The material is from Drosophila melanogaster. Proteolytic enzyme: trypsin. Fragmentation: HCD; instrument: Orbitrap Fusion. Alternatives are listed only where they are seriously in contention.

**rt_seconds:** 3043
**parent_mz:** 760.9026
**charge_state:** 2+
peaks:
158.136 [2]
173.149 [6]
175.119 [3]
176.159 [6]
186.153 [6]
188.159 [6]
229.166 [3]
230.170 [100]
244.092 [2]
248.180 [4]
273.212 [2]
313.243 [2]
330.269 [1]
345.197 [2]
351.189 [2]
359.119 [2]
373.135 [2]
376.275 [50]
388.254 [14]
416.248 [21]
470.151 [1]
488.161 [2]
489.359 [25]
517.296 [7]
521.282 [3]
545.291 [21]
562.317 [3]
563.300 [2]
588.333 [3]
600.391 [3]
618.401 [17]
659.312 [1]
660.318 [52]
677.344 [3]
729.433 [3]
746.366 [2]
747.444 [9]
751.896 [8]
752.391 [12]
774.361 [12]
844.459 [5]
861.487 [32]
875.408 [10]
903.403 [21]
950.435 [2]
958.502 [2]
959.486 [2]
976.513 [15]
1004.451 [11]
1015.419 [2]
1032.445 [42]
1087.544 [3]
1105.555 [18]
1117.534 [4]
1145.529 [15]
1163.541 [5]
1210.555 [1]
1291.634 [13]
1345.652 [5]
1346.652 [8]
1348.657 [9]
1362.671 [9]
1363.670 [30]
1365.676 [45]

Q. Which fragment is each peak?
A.
376.275 y1
489.359 y2
618.401 y3
747.444 y4
861.487 y5
976.513 y6
1105.555 y7
416.248 b1
545.291 b2
660.318 b3
774.361 b4
903.403 b5
1032.445 b6
1145.529 b7
600.391 y3-H2O
729.433 y4-H2O
844.459 y5-NH3
958.502 y6-H2O
959.486 y6-NH3
1087.544 y7-H2O
1015.419 b6-NH3
388.254 a1
517.296 a2
746.366 a4
875.408 a5
1004.451 a6
1117.534 a7
751.896 parent-H2O 2+
752.391 parent-NH3 2+
244.092 int NE
359.119 int EDN
373.135 int NEE
488.161 int EDNE
230.170 tag ion

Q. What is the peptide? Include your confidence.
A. (tmt)-WEDNEEIK(tmt)
Estimated confidence: 99%

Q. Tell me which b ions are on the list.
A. b1, b2, b3, b4, b5, b6 and b7.